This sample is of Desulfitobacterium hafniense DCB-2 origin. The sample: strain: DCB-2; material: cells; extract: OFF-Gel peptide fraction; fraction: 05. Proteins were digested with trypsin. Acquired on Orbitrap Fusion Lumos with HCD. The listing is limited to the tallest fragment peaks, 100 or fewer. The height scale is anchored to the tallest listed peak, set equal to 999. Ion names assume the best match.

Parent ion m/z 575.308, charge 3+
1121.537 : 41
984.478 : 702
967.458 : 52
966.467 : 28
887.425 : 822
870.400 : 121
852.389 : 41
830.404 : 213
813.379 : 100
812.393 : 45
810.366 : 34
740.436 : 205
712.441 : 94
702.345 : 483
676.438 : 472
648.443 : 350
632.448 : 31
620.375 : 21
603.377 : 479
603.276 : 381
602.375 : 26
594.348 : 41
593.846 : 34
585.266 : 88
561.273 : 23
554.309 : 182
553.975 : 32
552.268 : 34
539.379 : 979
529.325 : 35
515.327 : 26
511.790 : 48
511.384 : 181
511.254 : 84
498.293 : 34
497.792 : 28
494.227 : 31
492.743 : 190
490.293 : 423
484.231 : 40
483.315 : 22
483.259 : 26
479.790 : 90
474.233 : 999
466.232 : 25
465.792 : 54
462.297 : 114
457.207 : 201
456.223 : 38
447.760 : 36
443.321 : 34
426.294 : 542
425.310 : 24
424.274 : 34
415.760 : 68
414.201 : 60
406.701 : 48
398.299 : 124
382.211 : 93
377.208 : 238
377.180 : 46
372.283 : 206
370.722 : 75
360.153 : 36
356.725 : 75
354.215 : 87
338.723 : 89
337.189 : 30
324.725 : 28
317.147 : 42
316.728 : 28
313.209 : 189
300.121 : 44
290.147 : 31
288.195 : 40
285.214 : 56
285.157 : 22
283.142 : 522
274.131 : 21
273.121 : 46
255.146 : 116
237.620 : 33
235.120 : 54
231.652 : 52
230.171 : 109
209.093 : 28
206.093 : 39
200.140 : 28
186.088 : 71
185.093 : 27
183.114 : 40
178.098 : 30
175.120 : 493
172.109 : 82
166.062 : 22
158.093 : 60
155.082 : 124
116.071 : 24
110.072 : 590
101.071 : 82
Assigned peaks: 175.12 -> y1 +R; 290.15 -> y2 +N(deam); 377.18 -> y3 +S; 474.23 -> y4 +P; 237.62 -> y4^2; 603.28 -> y5 +E; 702.35 -> y6 +V; 830.40 -> y7 +Q; 887.43 -> y8 +G; 984.48 -> y9 +P; 492.74 -> y9^2; 1121.54 -> y10 +H; 561.27 -> y10^2; 377.21 -> b1 +(tmt)-M(ox); 490.29 -> b2 +I; 603.38 -> b3 +I; 740.44 -> b4 +H; 370.72 -> b4^2; 447.76 -> b6^2 +PG; 511.79 -> b7^2 +Q; 158.09 -> y1-NH3; 273.12 -> y2-NH3; 360.15 -> y3-NH3; 456.22 -> y4-H2O; 457.21 -> y4-NH3; 585.27 -> y5-H2O; 812.39 -> y7-H2O; 813.38 -> y7-NH3; 406.70 -> y7-H2O^2; 870.40 -> y8-NH3; 966.47 -> y9-H2O; 967.46 -> y9-NH3; 484.23 -> y9-NH3^2; 552.27 -> y10-H2O^2; 426.29 -> b2-CH4SO; 539.38 -> b3-CH4SO; 676.44 -> b4-CH4SO; 462.30 -> a2; 712.44 -> a4; 553.98 -> p-CH4SO^3; 155.08 -> internal-PG; 185.09 -> internal-PS; 186.09 -> internal-GQ; 235.12 -> internal-HP; 283.14 -> internal-PGQ; 285.16 -> internal-GQV; 300.12 -> internal-PSN(deam); 382.21 -> internal-PGQV; 414.20 -> internal-GQVE; 511.25 -> internal-PGQVE; 101.07 -> immonium Q; 110.07 -> immonium H; 230.17 -> whole tag
Proposed sequence: (tmt)-M(ox)IIHPGQVEPSN(deam)R
Match confidence: firm
Other candidates: nothing close
Mods: a TMT 6/10/11-plex tag on the N-terminus, oxidation on M1 and deamidation on N12
Molecular formula: C71[13C]4H123N20[15N]O23S
Calculated monoisotopic mass: 1722.8926 Da
Intensity explained: 79%
Protein: Citryl-CoA lyase (Dhaf_3086, B8G048)
Location: 220-232
Residues whose order the peaks leave open: none